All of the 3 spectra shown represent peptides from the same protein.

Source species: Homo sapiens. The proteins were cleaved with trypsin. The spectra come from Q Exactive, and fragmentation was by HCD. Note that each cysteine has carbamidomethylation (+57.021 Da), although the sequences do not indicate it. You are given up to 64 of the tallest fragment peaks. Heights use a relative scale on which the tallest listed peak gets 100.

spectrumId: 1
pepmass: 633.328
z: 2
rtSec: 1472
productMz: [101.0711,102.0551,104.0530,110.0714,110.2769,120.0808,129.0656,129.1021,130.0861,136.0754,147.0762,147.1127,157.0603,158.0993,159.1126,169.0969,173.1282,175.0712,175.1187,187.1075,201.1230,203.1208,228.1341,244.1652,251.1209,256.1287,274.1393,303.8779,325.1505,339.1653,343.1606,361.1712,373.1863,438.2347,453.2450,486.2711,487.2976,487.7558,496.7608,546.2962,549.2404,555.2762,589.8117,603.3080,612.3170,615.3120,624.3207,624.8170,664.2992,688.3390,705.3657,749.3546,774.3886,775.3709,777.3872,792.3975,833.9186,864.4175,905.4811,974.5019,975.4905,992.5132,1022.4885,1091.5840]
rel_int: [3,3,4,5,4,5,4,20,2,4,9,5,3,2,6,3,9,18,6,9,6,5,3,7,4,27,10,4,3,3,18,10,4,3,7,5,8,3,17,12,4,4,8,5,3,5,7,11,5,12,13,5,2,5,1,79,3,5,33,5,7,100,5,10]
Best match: SSVSLSW(diox)SRPK, fairly high, 90%
Marked peaks: y1-H2O (129.1021) | y1-NH3 (130.0861) | a2 (147.0762) | y1 (147.1127) | b2-H2O (157.0603) | int(SV-CO) (159.1126) | int(SV-H2O) (169.0969) | int(SL-CO) (173.1282) | b2 (175.0712) | int(SV) (187.1075) | int(SL) (201.1230) | y2 (244.1652) | b3-H2O (256.1287) | b3 (274.1393) | b4-H2O (343.1606) | b4 (361.1712) | y7^2 (453.2450) | y4 (487.2976) | y8-H2O^2 (487.7558) | y8^2 (496.7608) | y9^2 (546.2962) | int(SW(diox)SR) (549.2404) | y10^2 (589.8117) | precursor-H2O^2 (624.3207) | precursor-NH3^2 (624.8170) | y5-NH3 (688.3390) | y5 (705.3657) | y6-H2O (774.3886) | y6-NH3 (775.3709) | y6 (792.3975) | y7 (905.4811) | y8-H2O (974.5019) | y8-NH3 (975.4905) | y8 (992.5132) | b9 (1022.4885) | y9 (1091.5840)

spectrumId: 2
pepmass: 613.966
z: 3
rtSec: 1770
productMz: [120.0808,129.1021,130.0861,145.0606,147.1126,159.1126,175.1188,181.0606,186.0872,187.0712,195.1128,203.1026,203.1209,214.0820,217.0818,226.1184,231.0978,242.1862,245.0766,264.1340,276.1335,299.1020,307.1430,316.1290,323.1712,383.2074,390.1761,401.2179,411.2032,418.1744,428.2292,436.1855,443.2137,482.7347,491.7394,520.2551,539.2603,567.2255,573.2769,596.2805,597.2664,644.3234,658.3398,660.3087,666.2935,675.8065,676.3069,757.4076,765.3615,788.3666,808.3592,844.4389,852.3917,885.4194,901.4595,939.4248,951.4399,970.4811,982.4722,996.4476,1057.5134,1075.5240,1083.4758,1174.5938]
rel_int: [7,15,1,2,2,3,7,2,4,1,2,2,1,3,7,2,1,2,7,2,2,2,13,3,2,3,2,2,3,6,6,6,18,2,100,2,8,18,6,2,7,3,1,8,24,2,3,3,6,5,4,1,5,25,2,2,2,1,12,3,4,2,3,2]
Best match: LKETN(deam)GLSGSSVVMECK, fairly high, 95%
Marked peaks: y1-H2O (129.1021) | y1-NH3 (130.0861) | y1 (147.1126) | b2 (242.1862) | y2 (307.1430) | y3-H2O (418.1744) | y3 (436.1855) | y4 (567.2255) | b6 (644.3234) | y5 (666.2935) | y13-H2O^2 (675.8065) | y13-H2O^2+i (676.3069) | b7 (757.4076) | y6 (765.3615) | b8 (844.4389) | y7 (852.3917) | b9 (901.4595) | y8 (939.4248) | b10-H2O (970.4811) | y9 (996.4476) | b11-H2O (1057.5134) | b11 (1075.5240) | y10 (1083.4758) | b12 (1174.5938)

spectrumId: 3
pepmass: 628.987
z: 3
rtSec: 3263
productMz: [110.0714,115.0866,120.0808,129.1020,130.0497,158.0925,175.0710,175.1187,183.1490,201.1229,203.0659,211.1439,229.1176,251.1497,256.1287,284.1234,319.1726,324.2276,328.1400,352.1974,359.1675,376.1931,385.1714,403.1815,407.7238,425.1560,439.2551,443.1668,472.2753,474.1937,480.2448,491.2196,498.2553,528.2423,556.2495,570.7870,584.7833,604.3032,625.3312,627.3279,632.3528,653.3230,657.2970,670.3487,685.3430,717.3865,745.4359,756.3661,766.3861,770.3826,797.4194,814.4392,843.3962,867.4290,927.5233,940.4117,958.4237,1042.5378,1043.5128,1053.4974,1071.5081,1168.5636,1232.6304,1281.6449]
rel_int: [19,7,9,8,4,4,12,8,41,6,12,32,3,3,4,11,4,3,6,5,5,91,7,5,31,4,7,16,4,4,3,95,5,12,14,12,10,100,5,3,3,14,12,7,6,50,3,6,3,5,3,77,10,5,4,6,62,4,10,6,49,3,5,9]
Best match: DSVTLHW(kyn)DLPLIDGGSR, fairly high, 90%
Marked peaks: imm(H) (110.0714) | y1-NH3 (158.0925) | a2 (175.0710) | y1 (175.1187) | int(LP-CO) (183.1490) | int(VT) (201.1229) | b2 (203.0659) | int(LP) (211.1439) | int(DL) (229.1176) | int(LH) (251.1497) | b3-H2O (284.1234) | y3 (319.1726) | int(LPL) (324.2276) | int(HW(kyn)) (328.1400) | int(TLH) (352.1974) | y4-NH3 (359.1675) | y4 (376.1931) | b4-H2O (385.1714) | b4 (403.1815) | y8^2 (407.7238) | int(DLPL) (439.2551) | int(HW(kyn)D) (443.1668) | y5-NH3 (474.1937) | y5 (491.2196) | b5-H2O (498.2553) | int(LHW(kyn)D) (556.2495) | b10^2 (584.7833) | y6 (604.3032) | a6 (625.3312) | b6 (653.3230) | y12^2 (685.3430) | y7 (717.3865) | y8-NH3 (797.4194) | y8 (814.4392) | b7 (843.3962) | y9 (927.5233) | b8-H2O (940.4117) | b8 (958.4237) | a9 (1043.5128) | b9-H2O (1053.4974) | b9 (1071.5081) | b10 (1168.5636) | y11 (1232.6304) | b11 (1281.6449)

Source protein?
Titin (TTN, Q8WZ42).